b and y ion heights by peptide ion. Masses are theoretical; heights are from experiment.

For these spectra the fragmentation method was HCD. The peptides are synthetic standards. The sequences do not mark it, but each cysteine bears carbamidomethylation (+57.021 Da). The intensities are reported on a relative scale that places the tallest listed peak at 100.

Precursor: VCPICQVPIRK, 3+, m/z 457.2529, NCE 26
-----
147.113 = 2 [y(1)]
257.179 = 3 [y(4)(2+)]
260.106 = 19 [b(2)]
303.214 = 1 [y(2)]
357.159 = 1 [b(3)]
416.298 = 1 [y(3)]
450.758 = 6 [y(7)(2+)]
470.243 = 2 [b(4)]
507.300 = 3 [y(8)(2+)]
513.351 = 27 [y(4)]
555.826 = 100 [y(9)(2+)]
612.419 = 4 [y(5)]
630.274 = 1 [b(5)]
635.842 = 9 [y(10)(2+)]
740.478 = 3 [y(6)]
758.332 = 4 [b(6)]
900.508 = 10 [y(7)]
1013.592 = 1 [y(8)]
-----

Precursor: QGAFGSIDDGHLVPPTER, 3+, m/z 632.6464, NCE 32
-----
175.119 = 6 [y(1)]
186.087 = 6 [b(2)]
257.124 = 8 [b(3)]
300.161 = 7 [y(5)(2+)]
304.162 = 1 [y(2)]
474.767 = 4 [y(8)(2+)]
502.262 = 8 [y(4)]
503.277 = 3 [y(9)(2+)]
560.791 = 4 [y(10)(2+)]
599.315 = 100 [y(5)]
618.304 = 7 [y(11)(2+)]
674.846 = 6 [y(12)(2+)]
698.383 = 28 [y(6)]
718.362 = 7 [y(13)(2+)]
746.873 = 26 [y(14)(2+)]
811.467 = 19 [y(7)]
820.407 = 7 [y(15)(2+)]
855.926 = 3 [y(16)(2+)]
884.437 = 1 [y(17)(2+)]
948.526 = 3 [y(8)]
1005.548 = 3 [y(9)]
1120.575 = 2 [y(10)]
1235.601 = 3 [y(11)]
-----

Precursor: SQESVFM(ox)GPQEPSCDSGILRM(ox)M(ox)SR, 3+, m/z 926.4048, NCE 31
-----
175.119 = 9 [y(1)]
216.098 = 100 [b(2)]
262.151 = 3 [y(2)]
345.140 = 44 [b(3)]
432.173 = 19 [b(4)]
531.241 = 7 [b(5)]
541.776 = 13 [y(9)(2+)]
678.309 = 7 [b(6)]
679.305 = 6 [y(11)(2+)]
771.347 = 60 [y(13)(2+)]
825.345 = 4 [b(7)]
835.868 = 13 [y(14)(2+)]
882.366 = 4 [b(8)]
948.424 = 29 [y(16)(2+)]
976.935 = 77 [y(17)(2+)]
1050.453 = 22 [y(18)(2+)]
1082.545 = 9 [y(9)]
1123.987 = 38 [y(19)(2+)]
1173.521 = 6 [y(20)(2+)]
1217.037 = 6 [y(21)(2+)]
1281.558 = 5 [y(22)(2+)]
-----

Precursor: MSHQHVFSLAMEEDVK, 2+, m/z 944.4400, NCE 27
-----
246.181 = 64 [y(2)]
356.139 = 46 [b(3)]
484.197 = 51 [b(4)]
569.777 = 22 [b(10)(2+)]
621.256 = 40 [b(5)]
720.325 = 72 [b(6)]
821.371 = 23 [y(7)]
821.853 = 100 [b(14)(2+)]
835.404 = 100 [y(14)(2+)]
867.393 = 21 [b(7)]
871.387 = 26 [b(15)(2+)]
1021.487 = 23 [y(9)]
1168.555 = 79 [y(10)]
1267.624 = 42 [y(11)]
1398.629 = 23 [b(12)]
1404.683 = 86 [y(12)]
1532.741 = 32 [y(13)]
1642.699 = 36 [b(14)]
-----

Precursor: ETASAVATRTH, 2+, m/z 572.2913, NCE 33
-----
156.077 = 14 [y(1)]
231.098 = 11 [b(2)]
257.124 = 4 [y(2)]
302.135 = 5 [b(3)]
342.693 = 4 [y(6)(2+)]
378.212 = 3 [y(7)(2+)]
389.167 = 4 [b(4)]
413.226 = 9 [y(3)]
421.728 = 10 [y(8)(2+)]
457.246 = 9 [y(9)(2+)]
460.204 = 5 [b(5)]
507.770 = 4 [y(10)(2+)]
514.273 = 28 [y(4)]
559.272 = 2 [b(6)]
585.310 = 100 [y(5)]
684.379 = 81 [y(6)]
755.416 = 47 [y(7)]
842.448 = 50 [y(8)]
887.458 = 2 [b(9)]
913.485 = 38 [y(9)]
988.506 = 5 [b(10)]
-----

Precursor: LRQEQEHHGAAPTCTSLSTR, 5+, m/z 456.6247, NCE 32
-----
175.119 = 14 [y(1)]
238.645 = 2 [y(4)(2+)]
270.192 = 2 [b(2)]
276.167 = 5 [y(2)]
353.509 = 2 [b(8)(3+)]
363.199 = 50 [y(3)]
372.516 = 2 [b(9)(3+)]
396.195 = 7 [b(10)(3+)]
398.251 = 1 [b(3)]
419.874 = 20 [b(11)(3+)]
452.225 = 2 [b(12)(3+)]
461.230 = 1 [b(7)(2+)]
476.283 = 37 [y(4)]
485.908 = 1 [b(13)(3+)]
527.294 = 5 [b(4)]
529.760 = 7 [b(8)(2+)]
558.271 = 15 [b(9)(2+)]
563.315 = 26 [y(5)]
593.789 = 39 [b(10)(2+)]
629.308 = 100 [b(11)(2+)]
655.352 = 2 [b(5)]
664.362 = 11 [y(6)]
677.834 = 1 [b(12)(2+)]
728.358 = 9 [b(13)(2+)]
784.395 = 4 [b(6)]
921.454 = 6 [b(7)]
-----

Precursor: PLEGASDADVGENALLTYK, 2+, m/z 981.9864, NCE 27
-----
147.113 = 21 [y(1)]
211.144 = 77 [b(2)]
310.176 = 47 [y(2)]
340.187 = 71 [b(3)]
397.208 = 22 [b(4)]
411.224 = 52 [y(3)]
468.245 = 46 [b(5)]
524.308 = 49 [y(4)]
555.277 = 26 [b(6)]
670.304 = 49 [b(7)]
822.472 = 17 [y(7)]
856.368 = 43 [b(9)]
955.437 = 21 [b(10)]
1008.536 = 100 [y(9)]
1107.604 = 45 [y(10)]
1222.631 = 43 [y(11)]
1293.668 = 34 [y(12)]
1408.695 = 36 [y(13)]
1495.728 = 59 [y(14)]
1623.786 = 30 [y(16)]
-----